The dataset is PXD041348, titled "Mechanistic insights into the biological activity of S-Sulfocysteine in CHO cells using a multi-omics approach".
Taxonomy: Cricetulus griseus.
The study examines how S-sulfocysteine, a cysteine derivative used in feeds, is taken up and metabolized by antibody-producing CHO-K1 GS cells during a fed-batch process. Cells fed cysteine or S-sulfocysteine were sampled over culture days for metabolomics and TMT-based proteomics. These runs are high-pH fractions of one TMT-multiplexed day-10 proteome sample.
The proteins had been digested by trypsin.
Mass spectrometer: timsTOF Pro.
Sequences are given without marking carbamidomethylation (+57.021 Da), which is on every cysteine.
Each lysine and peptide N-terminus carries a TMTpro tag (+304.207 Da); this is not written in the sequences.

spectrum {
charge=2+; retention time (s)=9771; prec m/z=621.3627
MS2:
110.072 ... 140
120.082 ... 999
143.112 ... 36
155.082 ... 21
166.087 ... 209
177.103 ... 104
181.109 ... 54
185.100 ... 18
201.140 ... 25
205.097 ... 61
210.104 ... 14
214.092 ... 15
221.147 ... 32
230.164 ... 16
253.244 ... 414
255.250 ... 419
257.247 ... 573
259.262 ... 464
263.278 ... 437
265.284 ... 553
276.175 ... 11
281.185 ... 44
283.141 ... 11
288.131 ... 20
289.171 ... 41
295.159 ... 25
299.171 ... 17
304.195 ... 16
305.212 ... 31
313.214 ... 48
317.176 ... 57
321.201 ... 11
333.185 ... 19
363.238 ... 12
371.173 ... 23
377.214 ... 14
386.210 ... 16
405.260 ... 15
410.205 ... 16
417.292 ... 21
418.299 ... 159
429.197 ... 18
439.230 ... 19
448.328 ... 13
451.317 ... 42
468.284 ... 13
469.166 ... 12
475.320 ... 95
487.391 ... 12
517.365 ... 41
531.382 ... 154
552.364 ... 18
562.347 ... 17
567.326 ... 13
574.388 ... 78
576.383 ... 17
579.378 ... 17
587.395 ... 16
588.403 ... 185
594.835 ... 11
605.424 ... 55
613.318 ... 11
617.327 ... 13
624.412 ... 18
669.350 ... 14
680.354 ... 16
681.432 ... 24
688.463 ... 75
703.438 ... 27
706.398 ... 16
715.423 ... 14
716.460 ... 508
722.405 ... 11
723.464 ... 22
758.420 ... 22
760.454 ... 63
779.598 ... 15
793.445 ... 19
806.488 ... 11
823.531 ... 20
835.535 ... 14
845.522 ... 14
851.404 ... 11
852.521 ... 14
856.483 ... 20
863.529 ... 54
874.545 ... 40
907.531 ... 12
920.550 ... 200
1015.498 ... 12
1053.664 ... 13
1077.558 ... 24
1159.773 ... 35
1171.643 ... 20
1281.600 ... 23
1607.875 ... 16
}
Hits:
  LIGQFGVGF, 80%
  IIGQFGVGF, 15%
Precursor neutral mass: 1240.711 Da
Ions assigned for the leading candidate: immonium F = 120.082; y1 = 166.087; y2-H2O = 205.097; int IGQ = 299.171; whole tag = 305.212; b1 = 418.299; b2 = 531.382; b3 = 588.403; a4 = 688.463; b4 = 716.460; a5 = 835.535; b5-H2O = 845.522; b5 = 863.529; b6 = 920.550